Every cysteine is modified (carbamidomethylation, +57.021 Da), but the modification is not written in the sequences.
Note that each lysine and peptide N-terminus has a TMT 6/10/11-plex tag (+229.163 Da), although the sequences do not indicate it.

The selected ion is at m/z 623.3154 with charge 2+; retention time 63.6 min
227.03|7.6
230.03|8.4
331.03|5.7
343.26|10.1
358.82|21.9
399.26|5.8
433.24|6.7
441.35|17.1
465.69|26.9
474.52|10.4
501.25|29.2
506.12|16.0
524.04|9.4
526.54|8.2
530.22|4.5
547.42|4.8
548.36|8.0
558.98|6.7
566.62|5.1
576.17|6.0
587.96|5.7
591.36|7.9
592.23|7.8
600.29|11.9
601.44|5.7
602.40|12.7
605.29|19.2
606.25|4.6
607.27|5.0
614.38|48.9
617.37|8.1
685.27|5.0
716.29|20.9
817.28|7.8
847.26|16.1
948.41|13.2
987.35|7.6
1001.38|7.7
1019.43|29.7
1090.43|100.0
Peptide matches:
1. SNWVMTAAH (99%)
Error: -1.0 ppm; Intensity explained: 49%; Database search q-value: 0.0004; Source protein: Chymotrypsin-like elastase family member 1 (Cela1, Q91X79); Position in protein: 63-71; Observed mass: 1244.616 Da; Order taken from the database: S1-W3
Fragment assignments:
227.03|7.6 [y_2]
230.03|8.4 [n/a]
331.03|5.7 [n/a]
343.26|10.1 [n/a]
358.82|21.9 [n/a]
399.26|5.8 [n/a]
433.24|6.7 [n/a]
441.35|17.1 [n/a]
465.69|26.9 [n/a]
474.52|10.4 [n/a]
501.25|29.2 [n/a]
506.12|16.0 [n/a]
524.04|9.4 [n/a]
526.54|8.2 [n/a]
530.22|4.5 [y_5]
547.42|4.8 [n/a]
548.36|8.0 [n/a]
558.98|6.7 [n/a]
566.62|5.1 [n/a]
576.17|6.0 [n/a]
587.96|5.7 [n/a]
591.36|7.9 [n/a]
592.23|7.8 [n/a]
600.29|11.9 [b_3-NH3]
601.44|5.7 [b_3-NH3 isotope]
602.40|12.7 [n/a]
605.29|19.2 [n/a]
606.25|4.6 [n/a]
607.27|5.0 [n/a]
614.38|48.9 [precursor-H2O 2+]
617.37|8.1 [b_3]
685.27|5.0 [n/a]
716.29|20.9 [b_4]
817.28|7.8 [n/a]
847.26|16.1 [b_5]
948.41|13.2 [b_6]
987.35|7.6 [n/a]
1001.38|7.7 [b_7-H2O]
1019.43|29.7 [b_7]
1090.43|100.0 [b_8]

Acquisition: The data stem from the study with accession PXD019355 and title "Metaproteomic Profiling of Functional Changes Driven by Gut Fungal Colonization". Organism(s): Mus musculus. Experimental condition: material: jejunal tissue. Digest: trypsin. Run on Orbitrap Fusion Lumos, fragmented with CID. Fragment tolerance: 0.5 m/z.